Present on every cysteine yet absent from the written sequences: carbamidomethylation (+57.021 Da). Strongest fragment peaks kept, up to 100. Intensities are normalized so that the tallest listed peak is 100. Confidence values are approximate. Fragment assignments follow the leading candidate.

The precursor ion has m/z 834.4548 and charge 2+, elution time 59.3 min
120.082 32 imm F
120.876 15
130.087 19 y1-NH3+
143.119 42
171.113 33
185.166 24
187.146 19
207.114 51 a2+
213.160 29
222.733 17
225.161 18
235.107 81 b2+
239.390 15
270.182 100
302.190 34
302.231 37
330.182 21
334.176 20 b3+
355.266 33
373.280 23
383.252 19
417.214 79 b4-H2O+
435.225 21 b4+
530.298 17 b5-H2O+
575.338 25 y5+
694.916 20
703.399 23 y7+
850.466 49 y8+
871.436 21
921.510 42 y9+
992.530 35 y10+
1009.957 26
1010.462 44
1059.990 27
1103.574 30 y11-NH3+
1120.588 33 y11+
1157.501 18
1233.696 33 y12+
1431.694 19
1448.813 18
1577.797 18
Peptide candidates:
* SFVTIQAAFGATVVEK 99%
Explained intensity: 46%
Bonds covered: 9 of 15

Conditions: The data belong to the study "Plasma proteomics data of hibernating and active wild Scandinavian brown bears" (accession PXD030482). The sample under study is from Ursus arctos arctos. Recorded for this sample: material: blood plasma (EDTA); extract: 50K MWCO filter permeate. The digestion used trypsin. Fragment spectra were generated by HCD and measured on Q Exactive HF.